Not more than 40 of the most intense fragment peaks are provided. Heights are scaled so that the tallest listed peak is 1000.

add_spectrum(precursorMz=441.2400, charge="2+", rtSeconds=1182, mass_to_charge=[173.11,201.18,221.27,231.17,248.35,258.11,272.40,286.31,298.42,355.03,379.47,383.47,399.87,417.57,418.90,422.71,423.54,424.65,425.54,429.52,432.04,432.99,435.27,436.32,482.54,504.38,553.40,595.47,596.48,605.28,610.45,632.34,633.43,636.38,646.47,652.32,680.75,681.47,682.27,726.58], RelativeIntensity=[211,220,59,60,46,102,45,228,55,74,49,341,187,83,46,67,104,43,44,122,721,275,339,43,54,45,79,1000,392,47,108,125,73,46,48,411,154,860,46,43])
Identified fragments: 173.11: a2, 201.18: b2, 231.17: y2-NH3, 248.35: y2, 272.40: b3, 432.04: precursor-H2O 2+, 610.45: y5, 681.47: y6
Interpretation: SLAQSFTK (90%)
Formula: C39H64N10O13; Theoretical neutral mass: 880.4654 Da; Neutral mass: 880.465 Da; Termini: one end was not made by the enzyme; Order not fixed by the main ion series: S1-L2, Q4-F6, T7-K8

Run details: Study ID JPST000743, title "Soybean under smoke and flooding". The sample: organism: Glycine max. Proteolysis was carried out with trypsin. Spectra from LTQ Orbitrap. Fragment m/z values are accurate only to about 0.5.